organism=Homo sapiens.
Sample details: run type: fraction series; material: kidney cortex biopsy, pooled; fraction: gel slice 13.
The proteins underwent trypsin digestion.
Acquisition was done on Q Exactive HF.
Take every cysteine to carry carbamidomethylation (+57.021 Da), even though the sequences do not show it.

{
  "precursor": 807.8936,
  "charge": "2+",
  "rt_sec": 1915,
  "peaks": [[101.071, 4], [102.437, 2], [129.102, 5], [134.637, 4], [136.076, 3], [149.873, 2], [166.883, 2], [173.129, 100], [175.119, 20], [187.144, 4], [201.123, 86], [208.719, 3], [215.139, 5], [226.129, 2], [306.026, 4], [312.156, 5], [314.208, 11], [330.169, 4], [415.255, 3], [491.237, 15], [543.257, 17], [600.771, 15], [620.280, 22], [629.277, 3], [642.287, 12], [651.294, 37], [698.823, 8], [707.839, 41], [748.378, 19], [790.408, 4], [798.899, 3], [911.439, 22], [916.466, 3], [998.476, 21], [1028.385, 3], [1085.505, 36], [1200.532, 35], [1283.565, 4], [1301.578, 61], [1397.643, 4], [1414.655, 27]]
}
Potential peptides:
  TVITDSSYKENAMR (0.99)
Molecular formula: C67H111N19O25S
Precursor mass error: +0.4 ppm
Explained intensity: 93%
Bonds covered: 10 of 13
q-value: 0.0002
Protein: UDP-glucuronosyltransferase 2A3 (UGT2A3, Q6UWM9)
Position in protein: 429-442
Measured neutral mass: 1613.773 Da
Fragment assignments:
ion	m/z
imm. Y	136.076
a2	173.129
y1	175.119
int. IT-CO	187.144
b2	201.123
int. IT	215.139
int. ITD-H2O	312.156
b3	314.208
int. ITD	330.169
b4	415.255
y4	491.237
y9(2+)	543.257
y10(2+)	600.771
y5	620.280
y11-H2O(2+)	642.287
y11(2+)	651.294
y12-H2O(2+)	698.823
y12(2+)	707.839
y6	748.378
y7	911.439
y8	998.476
y9	1085.505
y10	1200.532
y11-H2O	1283.565
y11	1301.578
y12-NH3	1397.643
y12	1414.655